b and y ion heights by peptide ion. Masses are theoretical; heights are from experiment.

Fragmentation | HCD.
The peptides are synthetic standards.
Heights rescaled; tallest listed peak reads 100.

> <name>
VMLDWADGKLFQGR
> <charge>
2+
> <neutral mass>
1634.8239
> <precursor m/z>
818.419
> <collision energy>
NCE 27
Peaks
<175.119, 6> (y1),<231.116, 61> (b2),<232.140, 16> (y2),<344.200, 9> (b3),<360.199, 12> (y3)
<459.227, 34> (b4),<460.751, 4> (y8^2+),<496.270, 6> (y9^2+),<507.267, 31> (y4),<589.309, 63> (y10^2+)
<620.352, 34> (y5),<645.307, 13> (b5),<646.823, 48> (y11^2+),<703.365, 100> (y12^2+),<716.344, 11> (b6)
<748.446, 9> (y6),<768.885, 53> (y13^2+),<805.468, 69> (y7),<831.371, 14> (b7),<888.392, 3> (b8)
<920.495, 68> (y8),<991.532, 76> (y9),<1016.487, 7> (b9),<1129.571, 10> (b10),<1177.611, 39> (y10)
<1276.639, 6> (b11),<1292.638, 38> (y11),<1404.698, 4> (b12),<1405.722, 30> (y12)
END

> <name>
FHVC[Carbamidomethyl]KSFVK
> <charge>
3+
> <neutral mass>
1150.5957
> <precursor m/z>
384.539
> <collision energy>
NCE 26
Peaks
<147.113, 47> (y1),<197.128, 1> (y3^2+),<240.644, 7> (y4^2+),<246.181, 27> (y2),<285.135, 100> (b2)
<304.692, 3> (y5^2+),<336.668, 1> (b5^2+),<380.184, 10> (b6^2+),<384.203, 40> (b3),<384.707, 26> (y6^2+)
<393.250, 21> (y3),<434.241, 60> (y7^2+),<453.718, 8> (b7^2+),<480.282, 49> (y4),<502.771, 90> (y8^2+)
<544.234, 15> (b4),<608.377, 21> (y5),<672.329, 9> (b5),<759.361, 5> (b6),<768.407, 28> (y6)
<867.476, 5> (y7),<906.429, 4> (b7)
END

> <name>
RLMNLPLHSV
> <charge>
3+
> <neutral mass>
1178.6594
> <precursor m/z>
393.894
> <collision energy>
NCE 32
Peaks
<118.086, 10> (y1),<201.120, 3> (b3^2+),<205.118, 3> (y2),<228.134, 4> (y4^2+),<270.192, 16> (b2)
<276.661, 6> (y5^2+),<342.177, 29> (y3),<401.233, 27> (b3),<455.261, 7> (y4),<488.281, 8> (b8^2+)
<515.276, 100> (b4),<552.314, 21> (y5),<628.360, 4> (b5)
END